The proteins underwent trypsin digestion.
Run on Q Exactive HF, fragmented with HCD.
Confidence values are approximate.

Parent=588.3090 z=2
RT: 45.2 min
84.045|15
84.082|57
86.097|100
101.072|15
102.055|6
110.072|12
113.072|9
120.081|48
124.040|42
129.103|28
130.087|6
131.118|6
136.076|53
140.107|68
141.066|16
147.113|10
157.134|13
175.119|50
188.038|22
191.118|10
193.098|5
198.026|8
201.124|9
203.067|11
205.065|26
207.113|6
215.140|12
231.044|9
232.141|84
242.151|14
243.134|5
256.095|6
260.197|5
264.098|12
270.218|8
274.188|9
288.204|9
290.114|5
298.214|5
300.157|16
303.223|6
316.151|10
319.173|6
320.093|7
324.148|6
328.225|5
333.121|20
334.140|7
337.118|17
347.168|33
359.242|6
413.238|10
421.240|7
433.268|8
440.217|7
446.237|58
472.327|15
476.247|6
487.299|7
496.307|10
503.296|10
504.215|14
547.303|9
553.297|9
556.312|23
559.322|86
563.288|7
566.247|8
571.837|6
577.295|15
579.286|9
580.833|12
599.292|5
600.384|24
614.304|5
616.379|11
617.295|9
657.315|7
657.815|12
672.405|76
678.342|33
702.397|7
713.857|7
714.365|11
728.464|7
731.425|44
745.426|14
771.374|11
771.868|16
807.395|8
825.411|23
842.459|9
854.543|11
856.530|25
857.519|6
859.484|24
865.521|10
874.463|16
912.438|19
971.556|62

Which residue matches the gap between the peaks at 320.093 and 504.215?
The step is 184.122; lysine (K) with propionylation has residue mass 184.121 and matches it.

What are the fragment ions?
175.119 (y(1)), 232.141 (y(2)), 347.168 (y(3)), 446.237 (y(4)), 559.322 (y(5)), 672.405 (y(6)), 856.530 (y(7)), 971.556 (y(8)), 205.065 (b(2)), 320.093 (b(3)), 504.215 (b(4)), 617.295 (b(5)), 141.066 (b(2)-CH4SO), 256.095 (b(3)-CH4SO), 440.217 (b(4)-CH4SO), 553.297 (b(5)-CH4SO), 599.292 (b(5)-H2O), 556.312 (p-CH4SO 2+), 413.238 (internal DK(+56.03)L), 86.097 (imm. L/I)

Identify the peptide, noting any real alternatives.
GM(+15.99)DK(+56.03)LIVDGR
Est. probability: 90%

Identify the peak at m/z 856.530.
At m/z 856.530 the ion is y(7), which denotes the last 7 residues (KLIVDGR), charge 1+.

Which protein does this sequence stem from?
T-complex protein 1 subunit eta (CCT7, Q99832), residues 44 to 53.